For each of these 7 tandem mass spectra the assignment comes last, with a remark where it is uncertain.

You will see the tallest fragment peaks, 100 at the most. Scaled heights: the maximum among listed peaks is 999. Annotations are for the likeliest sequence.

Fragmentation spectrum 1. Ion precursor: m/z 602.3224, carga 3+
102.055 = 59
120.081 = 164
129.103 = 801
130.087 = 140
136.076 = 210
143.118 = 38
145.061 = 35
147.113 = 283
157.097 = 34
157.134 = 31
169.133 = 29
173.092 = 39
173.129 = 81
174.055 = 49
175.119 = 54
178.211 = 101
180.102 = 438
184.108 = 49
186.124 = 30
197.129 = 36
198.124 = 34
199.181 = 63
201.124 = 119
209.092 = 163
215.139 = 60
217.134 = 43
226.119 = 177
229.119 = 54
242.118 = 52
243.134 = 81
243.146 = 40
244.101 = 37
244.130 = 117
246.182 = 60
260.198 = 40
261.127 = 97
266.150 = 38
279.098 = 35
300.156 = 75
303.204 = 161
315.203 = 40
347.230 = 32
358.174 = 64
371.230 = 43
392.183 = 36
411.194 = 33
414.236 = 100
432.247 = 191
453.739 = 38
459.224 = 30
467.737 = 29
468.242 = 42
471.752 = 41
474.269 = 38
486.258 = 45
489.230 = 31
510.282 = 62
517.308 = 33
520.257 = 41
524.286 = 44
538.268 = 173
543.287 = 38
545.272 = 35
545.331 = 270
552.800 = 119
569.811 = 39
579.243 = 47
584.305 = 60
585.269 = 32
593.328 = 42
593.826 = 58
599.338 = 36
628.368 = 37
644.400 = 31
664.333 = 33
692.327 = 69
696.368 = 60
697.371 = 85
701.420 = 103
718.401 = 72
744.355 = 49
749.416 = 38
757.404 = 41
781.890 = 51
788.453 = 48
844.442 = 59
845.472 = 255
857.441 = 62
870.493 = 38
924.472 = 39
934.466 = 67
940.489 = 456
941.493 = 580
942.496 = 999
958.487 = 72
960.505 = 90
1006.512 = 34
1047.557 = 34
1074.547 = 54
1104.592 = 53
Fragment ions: nothing assigned
Peptide candidates: no confident match

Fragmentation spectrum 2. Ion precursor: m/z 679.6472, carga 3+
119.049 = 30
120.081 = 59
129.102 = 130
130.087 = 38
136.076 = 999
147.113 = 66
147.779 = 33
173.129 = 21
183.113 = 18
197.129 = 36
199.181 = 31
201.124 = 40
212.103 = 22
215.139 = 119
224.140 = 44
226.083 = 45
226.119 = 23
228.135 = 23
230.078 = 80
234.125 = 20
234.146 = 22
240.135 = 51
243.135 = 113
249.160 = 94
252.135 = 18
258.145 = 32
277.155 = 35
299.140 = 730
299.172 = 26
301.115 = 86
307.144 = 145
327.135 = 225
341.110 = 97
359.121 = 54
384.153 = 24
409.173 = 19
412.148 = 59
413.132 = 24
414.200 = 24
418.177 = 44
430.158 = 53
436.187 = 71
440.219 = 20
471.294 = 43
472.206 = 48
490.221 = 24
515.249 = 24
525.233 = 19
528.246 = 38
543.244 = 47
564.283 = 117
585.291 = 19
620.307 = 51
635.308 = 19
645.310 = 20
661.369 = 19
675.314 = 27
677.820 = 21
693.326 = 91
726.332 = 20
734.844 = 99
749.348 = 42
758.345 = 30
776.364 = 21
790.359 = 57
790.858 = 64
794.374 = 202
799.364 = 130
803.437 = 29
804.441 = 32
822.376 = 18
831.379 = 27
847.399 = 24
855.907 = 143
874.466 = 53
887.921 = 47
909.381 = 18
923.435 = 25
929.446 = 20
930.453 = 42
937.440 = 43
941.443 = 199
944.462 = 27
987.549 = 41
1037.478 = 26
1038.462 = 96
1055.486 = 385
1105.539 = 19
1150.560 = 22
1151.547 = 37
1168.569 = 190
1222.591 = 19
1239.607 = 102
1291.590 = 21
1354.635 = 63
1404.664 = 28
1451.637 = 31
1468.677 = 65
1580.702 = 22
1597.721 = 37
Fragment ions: y1 +K (147.113), y2 +C(cam) (307.144), y3 +E (436.187), y4 +K (564.283), y5 +E (693.326), y6 +T (794.374), y7 +F (941.443), y8 +N (1055.486), y8(2+) (528.246), y9 +L (1168.569), y10 +A (1239.607), y10(2+) (620.307), y11 +D (1354.635), y11(2+) (677.820), y12 +N (1468.677), y12(2+) (734.844), y13 +E (1597.721), y13(2+) (799.364), y14(2+) +I (855.907), y15(2+) +Y (937.440), b2 +YY (327.135), b3 +I (440.219), y1-H2O (129.102), y1-NH3 (130.087), y3-H2O (418.177), y5-H2O (675.314), y6-H2O (776.364), y7-H2O (923.435), y8-H2O (1037.478), y8-NH3 (1038.462), y9-H2O (1150.560), y9-NH3 (1151.547), y10-NH3 (1222.591), y12-NH3(2+) (726.332), y13-NH3 (1580.702), y13-H2O(2+) (790.359), y13-NH3(2+) (790.858), y14-NH3(2+) (847.399), a2 (299.140), internal-IE-CO (215.139), internal-LN (228.135), internal-ND (230.078), internal-EK-H2O (240.135), internal-IE (243.135), internal-YI-CO (249.160), internal-EK (258.145), internal-YI (277.155), internal-ALN (299.172), internal-NDA (301.115), internal-END-H2O (341.110), internal-END (359.121), internal-NDAL (414.200), internal-ENDA (430.158), internal-IEND (472.206), imm(F) (120.081), imm(Y) (136.076)
Peptide candidates:
1. YYIENDALNFTEKEC(cam)K [99%]
PTMs: carbamidomethylation on C15
Share of listed intensity explained: 82%
Cleavages seen: 15 of 15

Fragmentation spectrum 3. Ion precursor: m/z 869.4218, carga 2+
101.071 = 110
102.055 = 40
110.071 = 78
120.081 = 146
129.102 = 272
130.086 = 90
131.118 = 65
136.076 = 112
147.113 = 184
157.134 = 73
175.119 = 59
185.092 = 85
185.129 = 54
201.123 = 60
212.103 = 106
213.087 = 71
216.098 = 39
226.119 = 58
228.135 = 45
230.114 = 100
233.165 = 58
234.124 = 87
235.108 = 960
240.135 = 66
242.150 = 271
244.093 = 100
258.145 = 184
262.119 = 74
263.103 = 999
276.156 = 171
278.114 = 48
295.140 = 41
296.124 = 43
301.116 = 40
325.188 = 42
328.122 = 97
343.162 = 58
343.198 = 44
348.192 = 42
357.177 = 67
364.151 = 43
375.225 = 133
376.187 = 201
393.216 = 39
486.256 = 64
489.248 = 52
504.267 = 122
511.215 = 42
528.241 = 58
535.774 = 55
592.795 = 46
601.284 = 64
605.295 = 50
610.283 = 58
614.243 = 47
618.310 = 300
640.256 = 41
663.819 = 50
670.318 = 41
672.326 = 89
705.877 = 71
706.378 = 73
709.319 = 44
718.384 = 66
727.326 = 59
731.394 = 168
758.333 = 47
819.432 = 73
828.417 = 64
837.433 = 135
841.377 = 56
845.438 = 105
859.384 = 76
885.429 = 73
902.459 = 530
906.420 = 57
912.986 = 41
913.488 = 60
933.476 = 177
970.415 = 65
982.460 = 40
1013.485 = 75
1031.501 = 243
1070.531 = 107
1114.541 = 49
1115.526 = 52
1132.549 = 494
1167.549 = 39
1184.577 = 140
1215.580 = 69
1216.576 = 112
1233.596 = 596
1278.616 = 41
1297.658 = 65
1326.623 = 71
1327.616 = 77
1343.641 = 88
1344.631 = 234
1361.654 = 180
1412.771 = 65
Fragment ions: y1 +K (147.113), y2 +E (276.156), y3 +V (375.225), y4 +E (504.267), y5 +N (618.310), y6 +L (731.394), y7 +N (845.438), y8 +G (902.459), y9 +E (1031.501), y10 +T (1132.549), y12 +QT (1361.654), b2 +N(deam)F (263.103), b3 +I (376.187), b5 +QT (605.295), y1-H2O (129.102), y1-NH3 (130.086), y2-H2O (258.145), y4-H2O (486.256), y5-NH3 (601.284), y7-NH3 (828.417), y8-NH3 (885.429), y9-H2O (1013.485), y10-H2O (1114.541), y10-NH3 (1115.526), y12-H2O (1343.641), y12-H2O(2+) (672.326), a2 (235.108), a3 (348.192), internal-QT-H2O (212.103), internal-NE-CO (216.098), internal-NL (228.135), internal-QT (230.114), internal-IQ (242.150), internal-NE (244.093), internal-EGN (301.116), internal-IQT-H2O (325.188), internal-NEV (343.162), internal-IQT (343.198), internal-LNE (357.177), imm(Q) (101.071), imm(E) (102.055), imm(F) (120.081), y12-H2O 13C (1344.631)
Peptide candidates:
1. N(deam)FIQTTEGNLNEVEK with an M+1 precursor [99%]
PTMs: deamidation on N1
Share of listed intensity explained: 63%
Cleavages seen: 12 of 14

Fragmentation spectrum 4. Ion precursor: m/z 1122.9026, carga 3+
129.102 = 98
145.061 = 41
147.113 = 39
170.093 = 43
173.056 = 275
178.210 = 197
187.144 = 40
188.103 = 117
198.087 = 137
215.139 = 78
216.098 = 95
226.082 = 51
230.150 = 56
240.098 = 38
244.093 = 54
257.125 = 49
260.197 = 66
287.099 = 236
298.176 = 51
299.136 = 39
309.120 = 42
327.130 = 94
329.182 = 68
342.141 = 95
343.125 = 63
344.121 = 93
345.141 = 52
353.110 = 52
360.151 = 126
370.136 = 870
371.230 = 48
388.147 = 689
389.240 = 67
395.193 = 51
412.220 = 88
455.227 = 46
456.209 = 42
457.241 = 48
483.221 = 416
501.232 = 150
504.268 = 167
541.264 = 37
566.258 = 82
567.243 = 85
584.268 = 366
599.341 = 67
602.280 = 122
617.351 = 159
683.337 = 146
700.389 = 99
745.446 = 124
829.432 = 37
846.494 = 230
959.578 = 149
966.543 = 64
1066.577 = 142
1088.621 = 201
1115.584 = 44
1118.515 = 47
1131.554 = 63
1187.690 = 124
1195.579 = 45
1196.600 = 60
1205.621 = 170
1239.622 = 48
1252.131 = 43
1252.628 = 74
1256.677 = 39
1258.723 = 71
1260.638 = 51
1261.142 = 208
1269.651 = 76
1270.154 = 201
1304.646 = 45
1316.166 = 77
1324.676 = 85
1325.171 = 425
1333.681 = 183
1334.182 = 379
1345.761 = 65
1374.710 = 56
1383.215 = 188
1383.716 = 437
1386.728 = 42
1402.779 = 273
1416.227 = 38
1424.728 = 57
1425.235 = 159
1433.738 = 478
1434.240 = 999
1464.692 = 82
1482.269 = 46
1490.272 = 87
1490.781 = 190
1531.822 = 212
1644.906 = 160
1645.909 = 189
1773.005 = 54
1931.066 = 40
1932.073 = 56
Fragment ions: y1 +K (147.113), y2 +I (260.197), y3 +E (389.240), y4 +D (504.268), y5 +L (617.351), y6 +K (745.446), y7 +T (846.494), y8 +I (959.578), y9 +E (1088.621), y10 +V (1187.690), y11 +A (1258.723), y12 +S (1345.761), y13 +G (1402.779), y14 +E (1531.822), y15 +L (1644.906), y16 +K (1773.005), y18 +GT (1931.066), y20(2+) +SN (1066.577), y22(2+) +YD (1205.621), y23(2+) +Q (1269.651), y24(2+) +Q (1333.681), y25(2+) +V (1383.215), y26(2+) +T (1433.738), y27(2+) +I (1490.272), y1-H2O (129.102), y3-H2O (371.230), y5-H2O (599.341), y21-NH3(2+) (1115.584), y23-H2O(2+) (1260.638), y24-H2O(2+) (1324.676), y24-NH3(2+) (1325.171), y25-NH3(2+) (1374.710), y26-H2O(2+) (1424.728), y26-NH3(2+) (1425.235), internal-GS (145.061), internal-TI-CO (187.144), internal-GSA-H2O (198.087), internal-TI (215.139), internal-GSA (216.098), internal-TK (230.150), internal-QQ (257.125), internal-TVQ (329.182), internal-EGSA (345.141), internal-SNGT (360.151), internal-TVQQ (457.241), y23(2+) 13C (1270.154), y24(2+) 13C (1334.182), y25(2+) 13C (1383.716), y26(2+) 13C (1434.240), y27(2+) 13C (1490.781), y15 13C (1645.909), y18 13C (1932.073)
Peptide candidates:
1. (ac)-EN(deam)TITVQQYDSNGTKLEGSAVEITKLDEIK [99%]
PTMs: acetylation on the N-terminus and deamidation on N2
Share of listed intensity explained: 57%
Cleavages seen: 24 of 29

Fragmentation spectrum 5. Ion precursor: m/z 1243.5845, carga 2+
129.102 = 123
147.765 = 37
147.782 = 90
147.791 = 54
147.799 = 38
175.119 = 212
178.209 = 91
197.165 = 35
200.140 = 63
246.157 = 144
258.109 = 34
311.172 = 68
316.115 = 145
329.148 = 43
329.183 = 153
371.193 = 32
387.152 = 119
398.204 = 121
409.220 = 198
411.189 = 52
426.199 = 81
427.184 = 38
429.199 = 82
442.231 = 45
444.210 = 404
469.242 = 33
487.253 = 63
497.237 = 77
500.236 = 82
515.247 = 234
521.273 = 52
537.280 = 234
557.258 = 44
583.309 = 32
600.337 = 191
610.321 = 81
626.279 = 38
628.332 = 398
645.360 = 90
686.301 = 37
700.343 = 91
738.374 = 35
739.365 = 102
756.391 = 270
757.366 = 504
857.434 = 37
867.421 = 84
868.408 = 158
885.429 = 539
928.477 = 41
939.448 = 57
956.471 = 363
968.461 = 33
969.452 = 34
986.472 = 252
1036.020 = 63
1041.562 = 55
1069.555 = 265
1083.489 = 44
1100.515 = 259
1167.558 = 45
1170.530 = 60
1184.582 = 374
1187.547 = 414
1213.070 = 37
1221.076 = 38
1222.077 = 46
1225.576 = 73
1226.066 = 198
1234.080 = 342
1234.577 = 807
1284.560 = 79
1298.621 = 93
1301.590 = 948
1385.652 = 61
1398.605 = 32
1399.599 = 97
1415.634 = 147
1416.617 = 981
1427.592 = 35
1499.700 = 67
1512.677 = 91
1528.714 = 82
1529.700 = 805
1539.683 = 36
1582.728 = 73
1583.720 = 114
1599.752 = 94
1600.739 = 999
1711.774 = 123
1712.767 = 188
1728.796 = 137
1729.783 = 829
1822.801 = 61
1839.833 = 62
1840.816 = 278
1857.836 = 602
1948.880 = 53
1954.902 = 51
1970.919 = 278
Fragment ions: y1 +R (175.119), y2 +A (246.157), y3 +Y (409.220), y4 +Q (537.280), y5 +Y (700.343), y6 +G (757.366), y8 +TQ (986.472), y9 +N (1100.515), y10 +S (1187.547), y11 +N (1301.590), y12 +N(deam) (1416.617), y13 +L (1529.700), y15 +EA (1729.783), y16 +Q (1857.836), y17 +L (1970.919), b2 +KA (200.140), b3 +E (329.183), b4 +D (444.210), b5 +A (515.247), b6 +L (628.332), b7 +Q (756.391), b8 +E (885.429), b9 +A (956.471), b10 +L (1069.555), b11 +N(deam) (1184.582), b12 +N (1298.621), b13 +S (1385.652), b14 +N (1499.700), b15 +T (1600.739), b16 +Q (1728.796), b18 +GY (1948.880), y8-H2O (968.461), y8-NH3 (969.452), y9-NH3 (1083.489), y10-NH3 (1170.530), y11-NH3 (1284.560), y12-H2O (1398.605), y12-NH3 (1399.599), y13-NH3 (1512.677), y15-NH3 (1712.767), y16-H2O (1839.833), y16-NH3 (1840.816), b3-H2O (311.172), b4-H2O (426.199), b4-NH3 (427.184), b5-H2O (497.237), b6-H2O (610.321), b7-H2O (738.374), b7-NH3 (739.365), b8-H2O (867.421), b8-NH3 (868.408), b9-NH3 (939.448), b11-NH3 (1167.558), b15-H2O (1582.728), b15-NH3 (1583.720), b16-NH3 (1711.774), a5 (487.253), a6 (600.337), a8 (857.434), a9 (928.477), a10 (1041.562), prec-H2O(2+) (1234.080), prec-NH3(2+) (1234.577), internal-QE (258.109), internal-AED (316.115), internal-QEA (329.148), internal-LQE (371.193), internal-AEDA (387.152), internal-EDAL (429.199), internal-ALQE (442.231)
Peptide candidates:
1. KAEDALQEALN(deam)NSNTQGYQYAR with an M+1 precursor [99%]
PTMs: deamidation on N11
Share of listed intensity explained: 88%
Cleavages seen: 20 of 21

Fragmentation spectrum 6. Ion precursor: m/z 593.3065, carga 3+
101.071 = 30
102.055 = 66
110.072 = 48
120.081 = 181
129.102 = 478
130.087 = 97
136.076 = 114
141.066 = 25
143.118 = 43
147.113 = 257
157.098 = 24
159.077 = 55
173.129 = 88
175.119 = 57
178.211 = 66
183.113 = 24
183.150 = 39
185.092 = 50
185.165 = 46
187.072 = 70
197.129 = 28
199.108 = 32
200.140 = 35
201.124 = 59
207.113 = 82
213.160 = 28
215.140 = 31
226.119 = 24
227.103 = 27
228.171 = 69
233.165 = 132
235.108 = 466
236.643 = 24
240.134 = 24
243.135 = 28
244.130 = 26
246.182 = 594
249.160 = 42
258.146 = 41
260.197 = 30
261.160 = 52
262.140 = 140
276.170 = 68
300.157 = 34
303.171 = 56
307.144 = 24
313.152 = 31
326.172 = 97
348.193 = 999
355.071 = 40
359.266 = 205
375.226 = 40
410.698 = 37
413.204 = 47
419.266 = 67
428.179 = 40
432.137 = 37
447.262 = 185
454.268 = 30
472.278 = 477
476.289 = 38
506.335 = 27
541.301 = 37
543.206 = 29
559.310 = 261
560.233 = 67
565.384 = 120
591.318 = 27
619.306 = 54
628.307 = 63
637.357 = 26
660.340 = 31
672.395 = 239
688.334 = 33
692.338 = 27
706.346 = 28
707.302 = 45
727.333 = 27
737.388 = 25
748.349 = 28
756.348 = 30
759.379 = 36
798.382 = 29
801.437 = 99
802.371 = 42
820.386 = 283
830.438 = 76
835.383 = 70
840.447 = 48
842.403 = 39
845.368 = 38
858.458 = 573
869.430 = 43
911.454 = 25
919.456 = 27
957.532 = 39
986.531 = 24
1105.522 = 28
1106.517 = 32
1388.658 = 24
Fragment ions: y1 +K (147.113), y2 +D (262.140), y3 +L (375.226), y4 +P (472.278), y4(2+) (236.643), y5 +S (559.310), y6 +L (672.395), y7 +E (801.437), y8 +G (858.458), y9 +V (957.532), y13 (1388.658), b2 +IF (261.160), b4 +KS (476.289), b5 +N(deam) (591.318), b6 +N(deam) (706.346), b7 +N (820.386), b7(2+) (410.698), b8 +V (919.456), b10 +GE (1105.522), y1-H2O (129.102), y1-NH3 (130.087), y2-H2O (244.130), y4-H2O (454.268), y5-H2O (541.301), y8-H2O (840.447), b6-H2O (688.334), b7-H2O (802.371), a2 (233.165), internal-GEL (300.157), internal-PLD (326.172), internal-SPLD (413.204), internal-SN(deam)N(deam)N (432.137), imm(E) (102.055), imm(F) (120.081), b10 13C (1106.517)
Peptide candidates:
1. IFKSN(deam)N(deam)NVGELSPLDK with an M+1 precursor [85%]
2. IFKSN(deam)NN(deam)VGELSPLDK with an M+1 precursor [10%]
Too few site-determining ions to place the modification firmly.
PTMs: deamidation on N5 and deamidation on N6
Share of listed intensity explained: 45%
Cleavages seen: 14 of 15

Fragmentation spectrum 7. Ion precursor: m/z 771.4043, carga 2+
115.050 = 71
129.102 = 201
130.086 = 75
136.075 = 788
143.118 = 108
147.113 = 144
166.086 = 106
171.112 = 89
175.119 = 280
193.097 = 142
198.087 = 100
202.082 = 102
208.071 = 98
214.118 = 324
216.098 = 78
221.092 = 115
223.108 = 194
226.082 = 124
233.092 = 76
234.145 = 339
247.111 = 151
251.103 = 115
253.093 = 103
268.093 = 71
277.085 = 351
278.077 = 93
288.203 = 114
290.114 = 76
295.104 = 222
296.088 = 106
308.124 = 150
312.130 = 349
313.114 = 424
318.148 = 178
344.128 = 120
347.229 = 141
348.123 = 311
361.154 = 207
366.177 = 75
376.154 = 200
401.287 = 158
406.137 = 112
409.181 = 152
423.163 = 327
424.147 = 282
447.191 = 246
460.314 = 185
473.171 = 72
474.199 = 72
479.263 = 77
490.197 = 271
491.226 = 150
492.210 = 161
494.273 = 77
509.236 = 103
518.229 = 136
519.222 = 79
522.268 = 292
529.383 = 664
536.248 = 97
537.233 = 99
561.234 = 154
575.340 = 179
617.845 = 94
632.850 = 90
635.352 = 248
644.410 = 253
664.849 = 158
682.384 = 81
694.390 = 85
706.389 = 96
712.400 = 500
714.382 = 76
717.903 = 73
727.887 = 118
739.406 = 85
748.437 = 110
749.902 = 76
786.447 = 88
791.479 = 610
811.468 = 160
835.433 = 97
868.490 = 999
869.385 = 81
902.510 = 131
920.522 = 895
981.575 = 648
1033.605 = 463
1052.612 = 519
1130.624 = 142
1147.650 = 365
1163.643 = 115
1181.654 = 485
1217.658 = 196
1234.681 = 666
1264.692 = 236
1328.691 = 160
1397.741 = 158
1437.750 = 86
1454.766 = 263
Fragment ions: y1 +K (147.113), y2 +S (234.145), y3 +L (347.229), y4 +I (460.314), y5 +D (575.340), y6 +H (712.400), y7 +V (811.468), y8 +G (868.490), y9 +L (981.575), y10 +A (1052.612), y11 +E (1181.654), y12 +M(ox) (1328.691), y12(2+) (664.849), y13(2+) +V (714.382), y1-H2O (129.102), y1-NH3 (130.086), y6-H2O (694.390), y11-H2O (1163.643), y12-CH4SO (1264.692), y12-CH4SO(2+) (632.850), y13-CH4SO(2+) (682.384), internal-M(ox)EA (348.123), internal-HDI (366.177), internal-VM(ox)E (376.154), internal-GVHD (409.181), internal-VM(ox)EA (447.191), internal-HDIL (479.263)
Peptide candidates:
1. (ac)-AVM(ox)EALGVHDILSK with an M+1 precursor [99%]
PTMs: acetylation on the N-terminus and oxidation on M3
Share of listed intensity explained: 32%
Cleavages seen: 13 of 13

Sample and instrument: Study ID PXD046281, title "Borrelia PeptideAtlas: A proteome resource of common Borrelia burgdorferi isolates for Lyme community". The analysed material came from Borreliella burgdorferi. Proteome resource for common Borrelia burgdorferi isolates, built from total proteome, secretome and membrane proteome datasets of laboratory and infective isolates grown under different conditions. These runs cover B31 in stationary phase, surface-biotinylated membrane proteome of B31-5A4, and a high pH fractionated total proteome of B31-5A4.